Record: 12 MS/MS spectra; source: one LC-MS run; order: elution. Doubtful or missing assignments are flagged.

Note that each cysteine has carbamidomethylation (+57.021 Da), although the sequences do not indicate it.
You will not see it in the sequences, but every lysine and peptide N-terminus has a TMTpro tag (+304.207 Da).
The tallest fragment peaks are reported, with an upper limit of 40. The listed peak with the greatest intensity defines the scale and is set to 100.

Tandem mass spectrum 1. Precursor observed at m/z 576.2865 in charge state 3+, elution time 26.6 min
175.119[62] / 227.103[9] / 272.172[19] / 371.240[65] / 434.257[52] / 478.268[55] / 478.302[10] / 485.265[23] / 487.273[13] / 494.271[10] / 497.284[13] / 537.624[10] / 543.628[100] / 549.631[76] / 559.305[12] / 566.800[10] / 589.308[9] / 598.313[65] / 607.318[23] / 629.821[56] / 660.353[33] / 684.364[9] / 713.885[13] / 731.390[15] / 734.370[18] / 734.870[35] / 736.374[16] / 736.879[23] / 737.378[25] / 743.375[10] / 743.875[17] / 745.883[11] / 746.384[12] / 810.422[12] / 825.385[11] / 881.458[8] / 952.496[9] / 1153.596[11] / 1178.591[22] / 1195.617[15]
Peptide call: EPEAASSRGS[Phospho]PVR
Probability: 98%
Modified residues: phosphorylation on S10
Precursor error: +0.3 ppm
Share of listed intensity explained: 51%
Species: Homo sapiens
Order not fixed by the main ion series: P2-E3, A5-R8, G9-S10, P11-V12
Annotated peaks: 175.119 is y1, 371.240 is y3, 434.257 is b1, 660.353 is b3, 731.390 is b4, 566.800 is b8++, 497.284 is y5-H3PO4, 485.265 is y10-H3PO4++, 1195.617 is y12-H3PO4, 598.313 is y12-H3PO4++, 629.821 is b10-H3PO4++, 543.628 is precursor-H3PO4+++, 227.103 is PE internal

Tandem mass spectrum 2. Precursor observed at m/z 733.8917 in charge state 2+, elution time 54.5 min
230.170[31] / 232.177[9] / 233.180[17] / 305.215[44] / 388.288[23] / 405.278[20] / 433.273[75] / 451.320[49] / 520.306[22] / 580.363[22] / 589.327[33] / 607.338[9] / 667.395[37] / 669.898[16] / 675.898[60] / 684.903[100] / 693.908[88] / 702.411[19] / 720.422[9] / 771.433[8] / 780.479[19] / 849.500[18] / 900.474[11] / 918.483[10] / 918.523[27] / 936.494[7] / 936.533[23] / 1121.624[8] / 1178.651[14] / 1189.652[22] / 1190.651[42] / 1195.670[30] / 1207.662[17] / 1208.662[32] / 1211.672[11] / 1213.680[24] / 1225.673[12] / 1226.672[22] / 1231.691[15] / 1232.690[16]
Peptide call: QSS[Phospho]LSEK
Probability: 90%
Also possible: QSSLS[Phospho]EK (5%)
Modified residues: phosphorylation on S3
Precursor error: +0.9 ppm
Share of listed intensity explained: 46%
Species: Homo sapiens
Order not fixed by the main ion series: none
Annotated peaks, taking the likeliest candidate: 451.320 is y1, 580.363 is y2, 667.395 is y3, 780.479 is y4, 433.273 is b1, 520.306 is b2, 849.500 is y5-H3PO4, 936.533 is y6-H3PO4, 589.327 is b3-H3PO4, 702.411 is b4-H3PO4, 918.483 is b6-H3PO4, 405.278 is a1, 684.903 is precursor-H3PO4++, 305.215 is whole tag

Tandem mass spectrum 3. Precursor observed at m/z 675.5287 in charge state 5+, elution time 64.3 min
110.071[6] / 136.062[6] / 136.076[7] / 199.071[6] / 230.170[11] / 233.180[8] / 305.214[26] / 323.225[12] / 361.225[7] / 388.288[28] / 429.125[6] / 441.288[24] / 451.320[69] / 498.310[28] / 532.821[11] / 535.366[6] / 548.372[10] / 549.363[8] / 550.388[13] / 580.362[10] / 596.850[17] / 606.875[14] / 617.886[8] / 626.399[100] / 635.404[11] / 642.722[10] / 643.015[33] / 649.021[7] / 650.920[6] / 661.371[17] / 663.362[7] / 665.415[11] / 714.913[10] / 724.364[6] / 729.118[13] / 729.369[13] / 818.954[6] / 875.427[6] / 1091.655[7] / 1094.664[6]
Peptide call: SGKNS[Phospho]QEDS[Phospho]EDSEDKDVK
Probability: 90%
Also possible: SGKNS[Phospho]QEDSEDS[Phospho]EDKDVK (5%)
Modified residues: phosphorylation on S5 and phosphorylation on S9
Precursor error: -1.4 ppm
Share of listed intensity explained: 42%
Species: Homo sapiens
Order not fixed by the main ion series: S1-K3, S5-D11, S12-E13
Annotated peaks, taking the likeliest candidate: 451.320 is y1, 550.388 is y2, 665.415 is y3, 549.363 is y4++, 606.875 is y5++, 714.913 is y7++, 441.288 is b3++, 498.310 is b4++, 532.821 is b5-H3PO4++, 596.850 is b6-H3PO4++, 661.371 is b7-H3PO4++, 663.362 is DKD internal, 305.214 is whole tag

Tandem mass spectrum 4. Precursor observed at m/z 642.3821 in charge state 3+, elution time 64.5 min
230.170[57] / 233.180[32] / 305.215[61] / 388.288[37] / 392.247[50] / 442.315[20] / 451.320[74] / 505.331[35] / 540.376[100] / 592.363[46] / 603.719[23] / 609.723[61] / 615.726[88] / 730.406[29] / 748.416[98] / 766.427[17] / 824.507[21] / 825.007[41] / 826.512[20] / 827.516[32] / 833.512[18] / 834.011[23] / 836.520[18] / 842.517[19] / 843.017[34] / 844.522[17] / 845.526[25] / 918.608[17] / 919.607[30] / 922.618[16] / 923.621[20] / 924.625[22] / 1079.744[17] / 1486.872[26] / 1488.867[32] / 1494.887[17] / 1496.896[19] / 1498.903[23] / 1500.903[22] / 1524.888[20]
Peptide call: SLSSS[Phospho]PVKK
Probability: 85%
Also possible: SLSS[Phospho]SPVKK (10%)
Modified residues: phosphorylation on S5
Precursor error: +1.5 ppm
Share of listed intensity explained: 41%
Species: Homo sapiens
Order not fixed by the main ion series: S4-S5, P6-V7
Annotated peaks, taking the likeliest candidate: 451.320 is y1, 442.315 is y2++, 1079.744 is y4, 540.376 is y4++, 392.247 is b1, 505.331 is b2, 592.363 is b3, 748.416 is b5-H3PO4, 609.723 is precursor-H3PO4+++, 305.215 is whole tag

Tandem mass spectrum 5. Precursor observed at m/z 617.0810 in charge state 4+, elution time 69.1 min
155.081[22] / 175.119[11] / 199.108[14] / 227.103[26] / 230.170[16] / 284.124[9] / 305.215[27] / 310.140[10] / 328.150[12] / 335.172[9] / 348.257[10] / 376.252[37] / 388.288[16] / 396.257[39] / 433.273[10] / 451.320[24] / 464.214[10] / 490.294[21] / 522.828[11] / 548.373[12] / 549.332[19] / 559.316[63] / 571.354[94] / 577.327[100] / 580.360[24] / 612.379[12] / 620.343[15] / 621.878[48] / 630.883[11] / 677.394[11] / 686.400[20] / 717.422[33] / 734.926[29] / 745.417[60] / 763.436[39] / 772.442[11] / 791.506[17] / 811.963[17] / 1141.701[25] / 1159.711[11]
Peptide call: AGGSPAPGPETPAIS[Phospho]PSKR
Probability: 98%
Modified residues: phosphorylation on S15
Precursor error: -0.9 ppm
Share of listed intensity explained: 83%
Species: Homo sapiens
Order not fixed by the main ion series: P5-A6, P7-T11, P12-S15, P16-K18
Annotated peaks: 175.119 is y1, 791.506 is y4, 396.257 is y4++, 620.343 is y8++, 376.252 is b1, 433.273 is b2, 490.294 is b3, 577.327 is b4, 745.417 is b6, 522.828 is y7-H3PO4++, 1141.701 is y8-H3PO4, 571.354 is y8-H3PO4++, 621.878 is y9-H3PO4++, 686.400 is y10-H3PO4++, 734.926 is y11-H3PO4++, 763.436 is y12-H3PO4++, 811.963 is y13-H3PO4++, 559.316 is b4-H2O, 348.257 is a1, 549.332 is a4, 717.422 is a6, 155.081 is PG internal, 199.108 is TP internal, 227.103 is PE internal, 284.124 is GPE internal, 310.140 is PET-H2O internal, 328.150 is PET internal, 305.215 is whole tag

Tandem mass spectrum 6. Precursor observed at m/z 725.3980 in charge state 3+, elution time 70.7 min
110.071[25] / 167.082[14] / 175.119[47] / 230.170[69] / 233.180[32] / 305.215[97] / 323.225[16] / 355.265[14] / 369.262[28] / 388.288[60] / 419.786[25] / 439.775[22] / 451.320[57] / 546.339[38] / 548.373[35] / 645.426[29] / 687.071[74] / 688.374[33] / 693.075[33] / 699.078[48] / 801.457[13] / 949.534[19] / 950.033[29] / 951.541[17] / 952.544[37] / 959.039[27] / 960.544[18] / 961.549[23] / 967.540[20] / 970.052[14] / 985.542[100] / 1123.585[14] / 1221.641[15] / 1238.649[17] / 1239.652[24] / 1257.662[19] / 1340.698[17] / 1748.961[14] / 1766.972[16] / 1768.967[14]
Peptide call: KTPSS[Phospho]PSLGSLQQR
Probability: 85%
Also possible: KTPS[Phospho]SPSLGSLQQR (5%)
Modified residues: phosphorylation on S5
Precursor error: -1.5 ppm
Share of listed intensity explained: 35%
Species: Homo sapiens
Order not fixed by the main ion series: P3-S5, P6-S7, G9-Q13
Annotated peaks, taking the likeliest candidate: 175.119 is y1, 688.374 is y6, 801.457 is y7, 985.542 is y9, 369.262 is b1++, 419.786 is b2++, 967.540 is y9-H2O, 1238.649 is y12-H3PO4, 546.339 is b5-H3PO4++, 305.215 is whole tag, 1239.652 is y12-H3PO4 isotope

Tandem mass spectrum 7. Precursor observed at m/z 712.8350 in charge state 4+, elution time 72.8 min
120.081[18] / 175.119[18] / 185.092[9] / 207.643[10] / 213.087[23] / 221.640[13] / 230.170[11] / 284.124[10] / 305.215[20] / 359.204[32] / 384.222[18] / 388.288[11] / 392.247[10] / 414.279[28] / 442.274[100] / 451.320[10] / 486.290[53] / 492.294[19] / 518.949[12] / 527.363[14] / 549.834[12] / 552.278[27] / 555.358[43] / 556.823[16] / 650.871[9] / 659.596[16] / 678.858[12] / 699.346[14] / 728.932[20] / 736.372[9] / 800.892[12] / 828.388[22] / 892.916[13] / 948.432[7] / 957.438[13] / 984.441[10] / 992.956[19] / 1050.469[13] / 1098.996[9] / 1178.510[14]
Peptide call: SCFESS[Phospho]PDPELKSRT[Phospho]PSR
Probability: 50%
Also possible: SCFESS[Phospho]PDPELKS[Phospho]RTPSR (15%); SCFES[Phospho]SPDPELKSRT[Phospho]PSR (15%)
Annotated peaks, taking the likeliest candidate: 175.119 is y1, 359.204 is y3, 518.949 is y10+++, 392.247 is b1, 552.278 is b2, 699.346 is b3, 828.388 is b4, 728.932 is y10-H3PO4++, 984.441 is b6-H3PO4, 120.081 is immonium F, 305.215 is whole tag

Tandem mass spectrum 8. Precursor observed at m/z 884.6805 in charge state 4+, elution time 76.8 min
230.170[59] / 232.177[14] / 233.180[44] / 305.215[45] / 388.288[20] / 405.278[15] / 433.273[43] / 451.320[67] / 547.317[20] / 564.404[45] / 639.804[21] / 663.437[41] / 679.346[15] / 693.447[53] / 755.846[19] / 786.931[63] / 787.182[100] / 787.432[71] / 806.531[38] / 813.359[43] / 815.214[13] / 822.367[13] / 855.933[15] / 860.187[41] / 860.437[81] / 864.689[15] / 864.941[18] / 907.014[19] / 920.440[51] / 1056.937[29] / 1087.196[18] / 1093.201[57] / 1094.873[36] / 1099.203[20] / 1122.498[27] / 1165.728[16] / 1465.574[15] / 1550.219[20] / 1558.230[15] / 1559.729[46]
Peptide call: QNGSNDSDRYS[Phospho]DNEEDSKIELK
Probability: 98%
Modified residues: phosphorylation on S11
Precursor error: -0.1 ppm
Share of listed intensity explained: 50%
Species: Homo sapiens
Order not fixed by the main ion series: G3-D6, S7-D8, Y10-D12, N13-D16, S17-K18
Annotated peaks: 451.320 is y1, 564.404 is y2, 693.447 is y3, 806.531 is y4, 663.437 is y6++, 907.014 is y10++, 433.273 is b1, 547.317 is b2, 920.440 is b6, 1122.498 is b8, 639.804 is b9++, 755.846 is b11-H3PO4++, 813.359 is b12-H3PO4++, 1056.937 is b16-H3PO4++, 405.278 is a1, 860.187 is precursor-H3PO4++++, 305.215 is whole tag, 860.437 is precursor-H3PO4++++ isotope

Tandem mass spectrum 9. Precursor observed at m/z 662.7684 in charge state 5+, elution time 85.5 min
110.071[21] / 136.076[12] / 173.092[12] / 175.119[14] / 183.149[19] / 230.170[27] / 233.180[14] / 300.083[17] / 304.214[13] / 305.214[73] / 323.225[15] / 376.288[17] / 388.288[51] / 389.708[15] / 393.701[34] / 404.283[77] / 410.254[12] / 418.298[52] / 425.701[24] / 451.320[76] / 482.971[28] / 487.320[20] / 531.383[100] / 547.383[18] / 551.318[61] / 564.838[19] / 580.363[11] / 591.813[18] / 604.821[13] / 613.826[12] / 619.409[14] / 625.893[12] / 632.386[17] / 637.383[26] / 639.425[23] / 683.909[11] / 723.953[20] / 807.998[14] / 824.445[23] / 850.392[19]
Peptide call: LIPITGGNARS[Phospho]PEDQLGKHGEK
Probability: 60%
Also possible: LIPIT[Phospho]GGNARSPEDQLGKHGEK (30%)
Species: Homo sapiens
Annotated peaks, taking the likeliest candidate: 451.320 is y1, 580.363 is y2, 637.383 is y3, 632.386 is y6++, 418.298 is b1, 531.383 is b2, 683.909 is b11-H3PO4++, 110.071 is immonium H, 305.214 is whole tag

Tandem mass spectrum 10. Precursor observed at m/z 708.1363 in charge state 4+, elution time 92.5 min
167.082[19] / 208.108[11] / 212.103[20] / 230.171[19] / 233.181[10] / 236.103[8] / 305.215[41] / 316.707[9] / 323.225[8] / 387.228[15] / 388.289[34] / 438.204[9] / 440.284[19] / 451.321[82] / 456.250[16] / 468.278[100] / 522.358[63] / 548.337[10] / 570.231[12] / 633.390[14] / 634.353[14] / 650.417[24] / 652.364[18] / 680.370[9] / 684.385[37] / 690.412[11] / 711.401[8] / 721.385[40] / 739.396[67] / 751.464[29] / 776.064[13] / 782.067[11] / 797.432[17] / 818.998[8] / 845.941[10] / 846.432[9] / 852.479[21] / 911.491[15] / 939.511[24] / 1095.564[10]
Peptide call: YPSSISSS[Phospho]PQKDLTQAK
Probability: 85%
Also possible: YPSSISS[Phospho]SPQKDLTQAK (10%)
Modified residues: phosphorylation on S8
Precursor error: +0.6 ppm
Share of listed intensity explained: 65%
Species: Homo sapiens
Order not fixed by the main ion series: P2-S3, S7-S8, P9-L13
Annotated peaks, taking the likeliest candidate: 451.321 is y1, 522.358 is y2, 650.417 is y3, 751.464 is y4, 818.998 is y9++, 468.278 is b1, 652.364 is b3, 739.396 is b4, 852.479 is b5, 939.511 is b6, 633.390 is y3-NH3, 634.353 is b3-H2O, 721.385 is b4-H2O, 1095.564 is b8-H3PO4, 440.284 is a1, 711.401 is a4, 548.337 is KD internal, 305.215 is whole tag

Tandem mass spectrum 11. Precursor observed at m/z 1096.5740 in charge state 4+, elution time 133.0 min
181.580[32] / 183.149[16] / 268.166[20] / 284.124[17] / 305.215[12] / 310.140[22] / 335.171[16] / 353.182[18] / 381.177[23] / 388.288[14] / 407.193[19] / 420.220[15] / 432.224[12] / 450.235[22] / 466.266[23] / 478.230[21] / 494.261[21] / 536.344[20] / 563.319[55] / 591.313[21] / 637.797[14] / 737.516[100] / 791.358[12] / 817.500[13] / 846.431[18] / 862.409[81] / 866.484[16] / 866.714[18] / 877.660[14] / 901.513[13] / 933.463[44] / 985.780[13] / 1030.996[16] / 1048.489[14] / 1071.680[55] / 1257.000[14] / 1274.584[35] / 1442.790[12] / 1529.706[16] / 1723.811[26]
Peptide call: KPPGT[Phospho]PPPSALPLGAPPPDALPPGPTPEDSPSLETGSR
Probability: 90%
Modified residues: phosphorylation on T5
Precursor error: -0.6 ppm
Share of listed intensity explained: 79%
Species: Homo sapiens
Order not fixed by the main ion series: P2-L11, P12-L21, G24-T26, P27-E28, P31-E34, T35-R38
Annotated peaks: 420.220 is y4, 846.431 is y8, 933.463 is y9, 1048.489 is y10, 1274.584 is y12, 637.797 is y12++, 1529.706 is y15, 1723.811 is y17, 862.409 is y17++, 737.516 is b1, 866.484 is b11++, 1071.680 is b5-H3PO4, 536.344 is b5-H3PO4++, 817.500 is b11-H3PO4++, 268.166 is PLG internal, 284.124 is PDA internal, 310.140 is PPD internal, 353.182 is PPSA internal, 381.177 is PPDA internal, 407.193 is PPPD internal, 450.235 is PPPSA internal, 466.266 is PPSAL internal, 478.230 is PPPDA internal, 494.261 is PPDAL internal, 563.319 is PPPSAL internal, 591.313 is PPPDAL internal, 305.215 is whole tag

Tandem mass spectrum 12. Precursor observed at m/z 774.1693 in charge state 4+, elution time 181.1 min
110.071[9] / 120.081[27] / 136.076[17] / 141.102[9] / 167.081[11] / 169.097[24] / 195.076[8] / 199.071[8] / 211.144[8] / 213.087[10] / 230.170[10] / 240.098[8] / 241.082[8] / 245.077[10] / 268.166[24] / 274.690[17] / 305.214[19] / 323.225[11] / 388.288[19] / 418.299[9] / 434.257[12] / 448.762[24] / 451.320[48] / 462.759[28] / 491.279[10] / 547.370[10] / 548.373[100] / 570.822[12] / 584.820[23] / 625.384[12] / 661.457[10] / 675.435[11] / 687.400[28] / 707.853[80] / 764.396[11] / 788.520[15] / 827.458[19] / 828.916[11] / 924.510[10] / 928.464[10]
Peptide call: EGPVAS[Phospho]PPFMDLEQAVLPAVIPK
Probability: 90%
Modified residues: phosphorylation on S6
Precursor error: -1.2 ppm
Share of listed intensity explained: 43%
Species: Homo sapiens
Order not fixed by the main ion series: P3-V4, A5-V20
Annotated peaks: 451.320 is y1, 548.373 is y2, 274.690 is y2++, 661.457 is y3, 434.257 is b1, 491.279 is b2, 687.400 is b4, 827.458 is b6-H3PO4, 924.510 is b7-H3PO4, 268.166 is PVA internal, 120.081 is immonium F, 305.214 is whole tag

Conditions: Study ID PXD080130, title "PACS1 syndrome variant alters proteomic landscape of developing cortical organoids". Sample origin: Homo sapiens. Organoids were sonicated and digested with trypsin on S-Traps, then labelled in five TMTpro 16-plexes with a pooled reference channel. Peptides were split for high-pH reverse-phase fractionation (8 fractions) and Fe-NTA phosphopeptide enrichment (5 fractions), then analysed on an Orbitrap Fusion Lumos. Experimental condition: material: cortical organoids. Proteins were digested with trypsin. Peptides were fragmented with HCD and the spectra were recorded on Orbitrap Fusion Lumos.